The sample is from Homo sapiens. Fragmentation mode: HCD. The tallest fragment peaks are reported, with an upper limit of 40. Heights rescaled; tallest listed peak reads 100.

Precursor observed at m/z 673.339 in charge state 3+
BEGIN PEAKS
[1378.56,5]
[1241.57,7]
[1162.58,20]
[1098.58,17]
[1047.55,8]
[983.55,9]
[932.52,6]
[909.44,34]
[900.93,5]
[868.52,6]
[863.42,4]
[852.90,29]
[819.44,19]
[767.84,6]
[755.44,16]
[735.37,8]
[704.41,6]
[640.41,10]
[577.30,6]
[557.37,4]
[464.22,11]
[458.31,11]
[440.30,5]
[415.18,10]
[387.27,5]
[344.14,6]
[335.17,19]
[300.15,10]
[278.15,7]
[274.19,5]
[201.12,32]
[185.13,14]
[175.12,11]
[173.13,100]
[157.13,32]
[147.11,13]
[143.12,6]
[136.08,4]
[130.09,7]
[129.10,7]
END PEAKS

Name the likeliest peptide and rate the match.
- SLLGLRPEC(+57.02)EQSALEGMK [0.99]

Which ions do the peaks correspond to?
147.11 [y1 +K], 278.15 [y2 +M], 335.17 [y3 +G], 464.22 [y4 +E], 577.30 [y5 +L], 735.37 [y7 +SA], 852.90 [y15++], 909.44 [y16++ +L], 201.12 [b2 +SL], 640.41 [b6], 129.10 [y1-H2O], 130.09 [y1-NH3], 900.93 [y16-NH3++], 173.13 [a2], 157.13 [internal-AL-CO], 185.13 [internal-AL], 300.15 [internal-LEG], 440.30 [internal-LGLR]

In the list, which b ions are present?
b2 and b6.

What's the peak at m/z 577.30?
It is y5 at m/z 577.30: the last 5 residues (LEGMK), charge 1+.

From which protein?
Proline-, glutamic acid- and leucine-rich protein 1 (PELP1, Q8IZL8), residues 183 to 200.

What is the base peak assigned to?
m/z 173.13 is identified as a2, representing the first 2 residues (SL), charge 1+, minus CO.